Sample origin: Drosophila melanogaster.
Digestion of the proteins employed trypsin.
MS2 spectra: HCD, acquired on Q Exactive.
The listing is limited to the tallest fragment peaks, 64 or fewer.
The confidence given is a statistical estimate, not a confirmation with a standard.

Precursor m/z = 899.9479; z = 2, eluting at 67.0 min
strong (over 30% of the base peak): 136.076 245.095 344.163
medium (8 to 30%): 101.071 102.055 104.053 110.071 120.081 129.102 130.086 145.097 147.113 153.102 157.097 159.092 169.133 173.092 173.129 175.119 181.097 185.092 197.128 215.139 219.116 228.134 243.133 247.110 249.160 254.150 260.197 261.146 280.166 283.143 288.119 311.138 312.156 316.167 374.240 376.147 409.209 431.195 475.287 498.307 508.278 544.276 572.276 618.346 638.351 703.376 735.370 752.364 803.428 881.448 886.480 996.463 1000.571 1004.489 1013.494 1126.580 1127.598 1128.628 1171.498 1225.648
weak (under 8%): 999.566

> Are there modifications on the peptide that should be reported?
The answer is yes: oxidation on M5.

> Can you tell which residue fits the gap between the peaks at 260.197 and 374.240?
The gap is 114.043, which matches asparagine (N), residue mass 114.043.

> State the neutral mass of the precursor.
1797.881 Da, obtained as 2 × (m/z − 1.00728).

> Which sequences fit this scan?
1. EISPM[Oxidation]VLDPYYTNLK, probability 99%

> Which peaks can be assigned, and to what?
102.055 a1, 104.053 immonium M, 129.102 y1-H2O, 130.086 y1-NH3, 136.076 immonium Y, 147.113 y1, 215.139 a2, 243.133 b2, 260.197 y2, 312.156 b3-H2O, 344.163 internal-PM[Oxidation]V, 374.240 y3, 376.147 internal-DPY, 409.209 b4-H2O, 431.195 internal-SPM[Oxidation]V, 475.287 y4, 572.276 internal-PM[Oxidation]VLD, 638.351 y5, 703.376 y12-CH4SO²⁺, 735.370 y12²⁺, 752.364 internal-PYYTNL, 881.448 y7-NH3, 996.463 y8-NH3, 1013.494 y8, 1126.580 y9, 1225.648 y10

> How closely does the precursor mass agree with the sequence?
With a calculated m/z of 899.9502, the error comes to -2.6 ppm.